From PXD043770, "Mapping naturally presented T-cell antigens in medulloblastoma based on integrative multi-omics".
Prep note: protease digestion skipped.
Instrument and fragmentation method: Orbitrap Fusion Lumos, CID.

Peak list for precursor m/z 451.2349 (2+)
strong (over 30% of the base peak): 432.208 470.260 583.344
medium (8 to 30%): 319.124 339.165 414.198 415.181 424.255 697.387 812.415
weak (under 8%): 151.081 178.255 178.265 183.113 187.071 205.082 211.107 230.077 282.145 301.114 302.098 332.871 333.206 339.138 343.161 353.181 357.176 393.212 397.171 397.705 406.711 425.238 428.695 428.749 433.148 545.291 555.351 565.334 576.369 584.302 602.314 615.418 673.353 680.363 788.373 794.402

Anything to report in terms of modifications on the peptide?
None to report.

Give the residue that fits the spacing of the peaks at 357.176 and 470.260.
That is a gap of 113.084, so it matches leucine or isoleucine (L/I) (residue mass 113.084).

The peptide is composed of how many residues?
9 residues in total.

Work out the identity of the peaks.
y2: 205.082
y3: 319.124
y4: 432.208
y5: 545.291
y6: 602.314
y7: 673.353
b4: 357.176
b5: 470.260
b6: 583.344
b7: 697.387
b8: 812.415
y2-H2O: 187.071
y3-H2O: 301.114
y3-NH3: 302.098
y4-H2O: 414.198
y4-NH3: 415.181
y6-H2O: 584.302
b2-H2O: 211.107
b3-H2O: 282.145
b4-H2O: 339.165
b6-H2O: 565.334
b7-NH3: 680.363
b8-H2O: 794.402
a6: 555.351
internal ND: 230.077
internal IND: 343.161

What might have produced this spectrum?
EVAGIINDA, probability 99%

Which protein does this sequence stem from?
Cytoskeleton-associated protein 5 (CKAP5, Q14008), residues 883 to 891.

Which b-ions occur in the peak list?
b4, b5, b6, b7 and b8.